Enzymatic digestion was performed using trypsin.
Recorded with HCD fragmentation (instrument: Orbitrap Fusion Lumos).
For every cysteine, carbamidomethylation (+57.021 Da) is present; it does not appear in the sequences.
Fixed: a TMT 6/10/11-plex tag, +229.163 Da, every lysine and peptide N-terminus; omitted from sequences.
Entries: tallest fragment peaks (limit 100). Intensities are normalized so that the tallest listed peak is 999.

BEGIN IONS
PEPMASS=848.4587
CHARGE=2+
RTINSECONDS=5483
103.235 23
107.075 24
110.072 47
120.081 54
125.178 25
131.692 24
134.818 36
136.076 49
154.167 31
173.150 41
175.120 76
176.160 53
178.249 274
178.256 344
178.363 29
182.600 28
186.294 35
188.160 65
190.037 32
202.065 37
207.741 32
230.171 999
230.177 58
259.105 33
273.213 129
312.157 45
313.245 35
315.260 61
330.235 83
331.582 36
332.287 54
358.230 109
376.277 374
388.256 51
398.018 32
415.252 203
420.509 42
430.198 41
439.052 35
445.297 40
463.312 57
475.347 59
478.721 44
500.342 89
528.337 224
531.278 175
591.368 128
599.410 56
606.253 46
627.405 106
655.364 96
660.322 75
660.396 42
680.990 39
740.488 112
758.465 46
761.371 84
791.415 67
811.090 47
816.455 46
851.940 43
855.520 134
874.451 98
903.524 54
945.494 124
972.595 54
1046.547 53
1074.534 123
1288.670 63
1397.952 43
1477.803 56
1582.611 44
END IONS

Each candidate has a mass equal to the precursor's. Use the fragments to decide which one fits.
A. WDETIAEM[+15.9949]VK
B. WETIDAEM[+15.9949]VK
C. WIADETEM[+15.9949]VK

The peptide is WDETIAEM[+15.9949]VK (A).

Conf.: 99%
Peak assignments: 230.171 is cleaved tag | 376.277 is y1 | 388.256 is a1 | 475.347 is y2 | 531.278 is b2 | 660.322 is b3 | 758.465 is y5-CH4SO | 761.371 is b4 | 816.455 is parent-CH4SO(2+) | 874.451 is b5 | 945.494 is b6 | 972.595 is y7-CH4SO | 1046.547 is a7 | 1074.534 is b7